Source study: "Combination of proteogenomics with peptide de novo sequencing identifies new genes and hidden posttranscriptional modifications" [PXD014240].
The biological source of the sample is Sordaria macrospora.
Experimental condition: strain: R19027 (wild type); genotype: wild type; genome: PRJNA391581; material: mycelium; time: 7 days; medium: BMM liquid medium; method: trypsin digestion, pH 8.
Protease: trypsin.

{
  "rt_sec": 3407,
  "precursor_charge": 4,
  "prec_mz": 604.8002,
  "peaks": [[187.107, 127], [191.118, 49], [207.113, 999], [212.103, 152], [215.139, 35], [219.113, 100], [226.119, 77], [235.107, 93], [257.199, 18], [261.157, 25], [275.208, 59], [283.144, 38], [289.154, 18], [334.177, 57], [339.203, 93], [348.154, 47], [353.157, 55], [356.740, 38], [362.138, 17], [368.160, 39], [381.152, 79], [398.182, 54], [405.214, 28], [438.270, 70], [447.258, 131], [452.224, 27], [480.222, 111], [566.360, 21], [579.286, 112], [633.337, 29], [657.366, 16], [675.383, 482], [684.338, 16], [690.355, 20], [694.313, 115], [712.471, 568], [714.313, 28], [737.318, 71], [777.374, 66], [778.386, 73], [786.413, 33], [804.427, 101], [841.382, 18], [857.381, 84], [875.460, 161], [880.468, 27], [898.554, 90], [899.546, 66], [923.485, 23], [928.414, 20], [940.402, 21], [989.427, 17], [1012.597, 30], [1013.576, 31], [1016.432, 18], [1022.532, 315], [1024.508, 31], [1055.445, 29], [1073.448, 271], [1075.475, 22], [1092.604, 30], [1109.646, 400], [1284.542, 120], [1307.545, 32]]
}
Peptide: SFGADHVVDYTDPNWPQIVKK (confidence 0.90)
Formula: C111H162N28O33 | Monoisotopic mass: 2415.1859 Da | Intensity explained: 47% | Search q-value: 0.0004 | Taxon: Sordaria macrospora | Precursor neutral mass: 2415.172 Da | Order not shown by the fragments: S1-F2, G3-V7, V8-D9, Y10-D12, P16-V19
Peaks accounted for: y(2) 275.208; y(6) 712.471; y(6)++ 356.740; y(7) 898.554; y(8) 1012.597; y(9) 1109.646; b(2) 235.107; b(7) 714.313; b(9) 928.414; b(12) 1307.545; y(2)-H2O 257.199; y(9)-NH3 1092.604; a(2) 207.113; int PN 212.103; int PQ 226.119; int PQI 339.203; int GADH 381.152; int PNW 398.182; int PQIV 438.270